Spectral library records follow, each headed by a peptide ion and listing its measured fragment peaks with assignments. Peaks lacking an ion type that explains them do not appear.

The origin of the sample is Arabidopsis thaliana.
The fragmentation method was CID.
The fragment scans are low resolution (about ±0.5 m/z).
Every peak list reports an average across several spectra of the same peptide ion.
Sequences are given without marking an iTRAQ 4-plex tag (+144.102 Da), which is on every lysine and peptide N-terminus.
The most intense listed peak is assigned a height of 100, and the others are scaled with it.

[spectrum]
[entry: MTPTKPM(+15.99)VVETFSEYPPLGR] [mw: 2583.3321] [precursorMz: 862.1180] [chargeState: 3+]
|m/e|RA|annotation|
|:---|:---|:---|
|539.33|92.3|y5|
|540.26|23.8|y5 13C|
|546.41|19.9|b7 2+|
|595.82|32.9|b8 2+|
|702.39|46.2|y6|
|703.50|24.6|y6 13C|
|710.02|45.7|b10 2+|
|760.50|46.4|b11 2+|
|825.18|62.2|b12-H2O 2+|
|831.51|27.9|y7|
|832.45|16.0|y7 13C|
|847.46|13.8|b5|
|877.74|21.5|b13 2+|
|918.47|54.9|y8|
|919.49|22.8|y8 13C|
|933.13|65.1|b14-H2O 2+|
|942.06|73.1|b14 2+|
|1023.66|100.0|b15 2+|
|1065.46|18.5|y9|
|1066.59|14.4|y9 13C|
|1155.28|28.4|y19 2+|
|1166.59|20.1|y10|
|1167.62|16.5|y10 13C|
|1295.61|18.5|y11|
|1296.57|14.8|y11 13C|
Conf.: 90%
Competing matches: M(+15.99)TPTKPMVVETFSEYPPLGR 5%